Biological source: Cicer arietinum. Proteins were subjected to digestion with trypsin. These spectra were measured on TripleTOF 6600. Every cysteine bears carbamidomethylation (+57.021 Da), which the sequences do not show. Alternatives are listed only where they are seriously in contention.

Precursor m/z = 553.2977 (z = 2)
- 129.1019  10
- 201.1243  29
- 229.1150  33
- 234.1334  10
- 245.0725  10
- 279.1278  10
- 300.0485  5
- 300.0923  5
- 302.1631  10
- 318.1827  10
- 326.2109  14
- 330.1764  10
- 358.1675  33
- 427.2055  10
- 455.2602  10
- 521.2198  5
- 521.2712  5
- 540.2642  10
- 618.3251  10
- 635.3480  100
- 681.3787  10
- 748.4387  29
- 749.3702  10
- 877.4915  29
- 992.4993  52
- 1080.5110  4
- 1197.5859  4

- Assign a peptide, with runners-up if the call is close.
  IDELPYSIR
Certainty: firm, 99%

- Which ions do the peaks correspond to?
  201.1243: a2; 229.1150: b2; 318.1827: y5^2+; 358.1675: b3; 521.2712: y4-17; 618.3251: y5-17; 635.3480: y5; 748.4387: y6; 877.4915: y7; 992.4993: y8

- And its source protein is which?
  Aconitate hydratase (LOC101515627, A0A1S2YZ27), residues 37 to 45.

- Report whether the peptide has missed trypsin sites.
  No.

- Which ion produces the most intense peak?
  mz=635.3480; ion=y5; description=the last 5 residues (PYSIR), charge 1+